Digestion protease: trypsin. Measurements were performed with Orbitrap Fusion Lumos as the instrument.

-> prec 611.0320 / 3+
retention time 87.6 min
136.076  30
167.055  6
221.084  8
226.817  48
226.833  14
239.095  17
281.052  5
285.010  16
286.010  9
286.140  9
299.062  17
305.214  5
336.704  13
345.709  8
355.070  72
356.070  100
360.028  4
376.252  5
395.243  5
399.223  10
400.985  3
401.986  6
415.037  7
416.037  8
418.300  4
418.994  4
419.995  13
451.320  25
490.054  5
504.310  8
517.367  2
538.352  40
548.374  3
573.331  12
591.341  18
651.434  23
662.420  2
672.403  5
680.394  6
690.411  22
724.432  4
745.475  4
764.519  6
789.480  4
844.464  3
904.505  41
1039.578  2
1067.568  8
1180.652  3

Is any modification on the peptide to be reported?
Yes, it bears a TMTpro tag on the N-terminus and a TMTpro tag on K11.

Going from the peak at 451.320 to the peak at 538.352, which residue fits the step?
Observed 87.032, residue mass 87.032, matched to serine (S).

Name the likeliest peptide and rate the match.
[TMTpro]-AQSVVDYLISK[TMTpro] (prob. 99%)

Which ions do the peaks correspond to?
immonium Y = 136.076, cleaved tag = 305.214, b1 = 376.252, y1 = 451.320, b2 = 504.310, y2 = 538.352, b3-H2O = 573.331, b3 = 591.341, y3 = 651.434, a4 = 662.420, b4-H2O = 672.403, b4 = 690.411, y4 = 764.519, b5 = 789.480, b6 = 904.505, a7 = 1039.578, b7 = 1067.568, b8 = 1180.652

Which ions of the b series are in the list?
b1, b2, b3, b4, b5, b6, b7 and b8.

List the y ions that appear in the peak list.
y1, y2, y3 and y4.